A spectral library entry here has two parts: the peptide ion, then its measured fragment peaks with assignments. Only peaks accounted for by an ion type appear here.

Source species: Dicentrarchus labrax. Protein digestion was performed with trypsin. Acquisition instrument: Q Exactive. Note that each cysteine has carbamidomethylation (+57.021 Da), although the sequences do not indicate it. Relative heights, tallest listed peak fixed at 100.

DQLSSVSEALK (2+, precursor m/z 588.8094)
<84.0450, 5> (imm E-H2O)
<84.0813, 4> (imm K-NH3)
<86.0970, 16> (imm L/I)
<88.0399, 17> (a1)
<129.1024, 5> (y1-H2O)
<130.0864, 4> (y1-NH3)
<147.1127, 10> (y1)
<173.1286, 2> (int(LS-CO))
<187.1077, 2> (int(SV))
<199.0714, 2> (int(SE-H2O))
<201.1234, 3> (int(LS))
<216.0978, 8> (a2)
<217.0819, 3> (int(SE))
<226.0821, 13> (b2-H2O)
<227.0661, 24> (b2-NH3)
<244.0927, 100> (b2)
<260.1965, 8> (y2)
<288.1187, 8> (int(SEA))
<331.2337, 9> (y3)
<339.1667, 2> (b3-H2O)
<340.1502, 2> (b3-NH3)
<357.1762, 8> (b3)
<387.1868, 2> (int(VSEA))
<401.2029, 2> (int(SEAL))
<444.2085, 3> (b4)
<460.2758, 5> (y4)
<547.3085, 18> (y5)
<646.3782, 8> (y6)
<733.4078, 19> (y7)
<802.4302, 3> (y8-H2O)
<820.4400, 49> (y8)
<933.5240, 26> (y9)
Confidence: 99%

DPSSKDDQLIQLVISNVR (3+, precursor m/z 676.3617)
<175.1186, 34> (y1)
<185.1647, 18> (int(LV-CO))
<213.0864, 9> (b2)
<213.1593, 16> (int(LV))
<242.1500, 21> (int(QL))
<388.2287, 13> (y3)
<475.2617, 44> (y4)
<588.3456, 84> (y5)
<614.2944, 15> (b11++)
<687.4130, 100> (y6)
<800.4978, 59> (y7)
<873.3571, 25> (b8)
<910.5449, 11> (y8-H2O)
<911.5321, 12> (y8-NH3)
<928.5557, 62> (y8)
<986.4424, 54> (b9)
<1041.6425, 13> (y9)
<1099.5289, 9> (b10)
<1227.5834, 8> (b11)
Confidence: 99%